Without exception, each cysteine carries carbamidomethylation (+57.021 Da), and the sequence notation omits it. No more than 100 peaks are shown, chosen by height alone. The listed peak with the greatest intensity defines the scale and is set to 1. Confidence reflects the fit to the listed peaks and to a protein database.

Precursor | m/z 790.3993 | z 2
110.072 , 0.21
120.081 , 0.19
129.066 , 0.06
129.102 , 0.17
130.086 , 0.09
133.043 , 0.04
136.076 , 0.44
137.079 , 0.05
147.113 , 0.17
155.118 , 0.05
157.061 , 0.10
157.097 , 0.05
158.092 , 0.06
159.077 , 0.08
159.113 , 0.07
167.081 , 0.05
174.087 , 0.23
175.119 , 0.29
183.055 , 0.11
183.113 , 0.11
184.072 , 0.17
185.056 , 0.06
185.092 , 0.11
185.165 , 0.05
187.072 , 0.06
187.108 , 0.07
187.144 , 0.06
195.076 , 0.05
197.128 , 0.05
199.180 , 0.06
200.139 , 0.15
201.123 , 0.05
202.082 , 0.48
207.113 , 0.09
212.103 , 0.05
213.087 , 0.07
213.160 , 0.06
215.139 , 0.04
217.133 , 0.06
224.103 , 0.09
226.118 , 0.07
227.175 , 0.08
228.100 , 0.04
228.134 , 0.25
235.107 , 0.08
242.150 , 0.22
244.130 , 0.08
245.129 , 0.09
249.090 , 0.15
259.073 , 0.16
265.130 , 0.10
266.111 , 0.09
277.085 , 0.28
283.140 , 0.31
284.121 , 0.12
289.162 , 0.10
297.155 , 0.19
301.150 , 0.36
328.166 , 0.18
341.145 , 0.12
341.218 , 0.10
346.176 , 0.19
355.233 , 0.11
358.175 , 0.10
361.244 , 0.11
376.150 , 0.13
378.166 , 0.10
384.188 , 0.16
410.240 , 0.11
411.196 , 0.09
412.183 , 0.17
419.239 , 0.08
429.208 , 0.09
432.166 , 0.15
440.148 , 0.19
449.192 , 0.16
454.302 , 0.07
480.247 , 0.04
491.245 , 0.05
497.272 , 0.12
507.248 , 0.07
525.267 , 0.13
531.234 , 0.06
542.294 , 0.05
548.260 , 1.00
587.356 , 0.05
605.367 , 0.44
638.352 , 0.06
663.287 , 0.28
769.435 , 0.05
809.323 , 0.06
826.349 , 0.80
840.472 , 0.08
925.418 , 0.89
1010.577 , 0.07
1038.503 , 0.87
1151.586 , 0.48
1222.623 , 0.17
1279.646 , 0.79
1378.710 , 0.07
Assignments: 129.066 (internal-GA), 129.102 (internal-VG-CO), 133.043 (immonium C(cam)), 136.076 (immonium Y), 137.079 (immonium Y isotope), 157.097 (internal-VG), 158.092 (y1-NH3), 159.113 (internal-SV-CO), 174.087 (a2), 175.119 (y1), 184.072 (b2-H2O), 185.056 (b2-NH3), 185.165 (internal-LV-CO), 187.108 (internal-SV), 199.180 (internal-LL-CO), 202.082 (b2), 213.160 (internal-LV), 226.118 (internal-SVG-H2O), 227.175 (internal-LL), 228.134 (internal-VGA), 242.150 (internal-GAL), 244.130 (internal-SVG), 283.140 (b3-H2O), 284.121 (b3-NH3), 289.162 (y2), 301.150 (b3), 341.145 (b4-NH3), 341.218 (internal-VGAL), 355.233 (internal-GALL), 358.175 (b4), 378.166 (internal-VYD), 411.196 (b5-H2O), 412.183 (b5-NH3), 429.208 (b5), 432.166 (y3-NH3), 449.192 (y3), 525.267 (b6-NH3), 531.234 (y4-NH3), 542.294 (b6), 548.260 (y4), 638.352 (b7-NH3), 663.287 (y5), 809.323 (y6-NH3), 826.349 (y6), 925.418 (y7), 1038.503 (y8), 1151.586 (y9), 1222.623 (y10), 1279.646 (y11), 1378.710 (y12)
Likeliest peptide: NSVGALLVYDVCNR
Match probability: 0.99
Mods: only the fixed ones | Elemental formula: C67H110N20O22S | Monoisotopic mass: 1578.7824 Da | Matched intensity: 67%

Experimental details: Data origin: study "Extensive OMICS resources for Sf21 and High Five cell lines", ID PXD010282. The study covers Spodoptera frugiperda and Trichoplusia ni. Digestion was done with trypsin. Fragment peaks have been charge-reduced to 1+ wherever their charge could be determined.